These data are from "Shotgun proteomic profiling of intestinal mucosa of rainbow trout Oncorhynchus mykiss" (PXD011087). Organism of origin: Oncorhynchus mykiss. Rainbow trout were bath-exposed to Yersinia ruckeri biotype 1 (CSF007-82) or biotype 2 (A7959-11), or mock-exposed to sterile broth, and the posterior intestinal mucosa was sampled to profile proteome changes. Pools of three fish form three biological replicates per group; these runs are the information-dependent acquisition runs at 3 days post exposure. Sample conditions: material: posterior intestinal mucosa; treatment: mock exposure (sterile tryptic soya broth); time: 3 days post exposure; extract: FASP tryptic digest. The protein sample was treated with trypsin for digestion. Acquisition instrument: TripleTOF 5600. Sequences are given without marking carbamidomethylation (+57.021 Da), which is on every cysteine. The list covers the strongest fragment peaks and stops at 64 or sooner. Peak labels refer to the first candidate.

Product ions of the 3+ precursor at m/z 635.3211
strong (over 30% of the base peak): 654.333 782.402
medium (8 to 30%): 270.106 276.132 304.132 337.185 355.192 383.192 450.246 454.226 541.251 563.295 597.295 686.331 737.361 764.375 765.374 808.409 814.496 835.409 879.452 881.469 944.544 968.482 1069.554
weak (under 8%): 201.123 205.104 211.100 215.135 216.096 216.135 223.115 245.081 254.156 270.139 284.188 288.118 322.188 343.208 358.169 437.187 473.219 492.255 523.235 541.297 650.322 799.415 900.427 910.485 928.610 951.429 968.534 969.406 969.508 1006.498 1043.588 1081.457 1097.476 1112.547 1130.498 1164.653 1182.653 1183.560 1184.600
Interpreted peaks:
y2: 322.188
y3: 450.246
y5: 654.333
y6: 782.402
y7: 881.469
y8: 968.482
y9: 1069.554
b3: 288.118
b8: 835.409
y6-17: 765.374
y16-17(2+): 879.452
b3-18: 270.106
b4-18: 383.192
b5-18: 454.226
b6-18: 541.251
Candidate: EGTIASYITSVQGFQFR - 99%
Modified residues: none; Residues whose order the peaks leave open: E1-T3, I4-I8, G13-F14, F16-R17